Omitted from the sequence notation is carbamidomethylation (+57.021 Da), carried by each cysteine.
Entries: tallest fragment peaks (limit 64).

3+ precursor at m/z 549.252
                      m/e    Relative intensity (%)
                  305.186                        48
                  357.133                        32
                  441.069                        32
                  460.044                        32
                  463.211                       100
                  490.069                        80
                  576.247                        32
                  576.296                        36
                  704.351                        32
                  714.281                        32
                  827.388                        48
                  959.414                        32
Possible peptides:
- Y[Phospho]IIDELDQICQR: strong
Molecular formula: C67H109N18O26PS
Matched intensity: 37%
Bond coverage: 4 of 11
Organism: Escherichia coli
Precursor neutral mass: 1644.734 Da
Order taken from the database: Y1-E5, L6-D7, C10-R12
Fragment annotation:
ion	m/z
y3+	463.211
y4+	576.296
y5+	704.351
b5+	714.281

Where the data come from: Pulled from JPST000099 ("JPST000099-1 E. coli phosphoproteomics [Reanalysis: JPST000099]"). Taxon: Escherichia coli. Sample details: extract: phosphopeptide enrichment. The peptides come from proteins digested with trypsin. MS/MS acquired on TripleTOF 5600.